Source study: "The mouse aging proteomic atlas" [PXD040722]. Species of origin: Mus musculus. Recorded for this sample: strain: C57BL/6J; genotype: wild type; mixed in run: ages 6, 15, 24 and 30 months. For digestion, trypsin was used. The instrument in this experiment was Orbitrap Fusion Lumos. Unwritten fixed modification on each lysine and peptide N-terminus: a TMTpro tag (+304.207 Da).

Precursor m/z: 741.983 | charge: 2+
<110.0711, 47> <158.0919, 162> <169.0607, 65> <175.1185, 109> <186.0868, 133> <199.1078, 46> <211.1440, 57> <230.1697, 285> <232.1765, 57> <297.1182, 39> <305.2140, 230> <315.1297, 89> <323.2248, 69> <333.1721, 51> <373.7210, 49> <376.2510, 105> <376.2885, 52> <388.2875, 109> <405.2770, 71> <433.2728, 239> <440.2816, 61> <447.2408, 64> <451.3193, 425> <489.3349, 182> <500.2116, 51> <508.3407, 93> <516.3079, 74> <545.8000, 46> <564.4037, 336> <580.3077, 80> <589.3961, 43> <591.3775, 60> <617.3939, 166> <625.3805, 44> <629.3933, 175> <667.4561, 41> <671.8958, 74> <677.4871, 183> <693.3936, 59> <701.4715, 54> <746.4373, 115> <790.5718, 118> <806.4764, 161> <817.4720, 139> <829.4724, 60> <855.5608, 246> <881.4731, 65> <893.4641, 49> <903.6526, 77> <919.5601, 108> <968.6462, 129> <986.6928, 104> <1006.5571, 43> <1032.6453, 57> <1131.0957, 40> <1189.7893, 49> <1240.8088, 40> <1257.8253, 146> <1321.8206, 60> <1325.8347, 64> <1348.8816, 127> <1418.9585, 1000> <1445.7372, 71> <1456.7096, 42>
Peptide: QM(+15.99)LLILK
ID confidence: 99%
Molecular formula: C56[13C]14H125N11[15N]4O16S; Theoretical neutral mass: 1481.9501 Da; Intensity explained: 38%; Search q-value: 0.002; Source protein: AarF domain-containing protein kinase 1 (Adck1, Q9D0L4); Organism: Mus musculus; Observed mass: 1481.951 Da
Fragment ions: y1 = 451.3193 | y2 = 564.4037 | b5-CH4SO = 855.5608 | b1 = 433.2728 | intact tag = 305.2140 | y3 = 677.4871 | b3-CH4SO = 629.3933 | b4 = 806.4764 | b6-CH4SO = 968.6462 | y4 = 790.5718 | b5 = 919.5601 | y6-CH4SO = 986.6928 | b2 = 580.3077 | y5 = 903.6526 | b2-CH4SO = 516.3079 | a1 = 405.2770 | b3 = 693.3936 | b6 = 1032.6453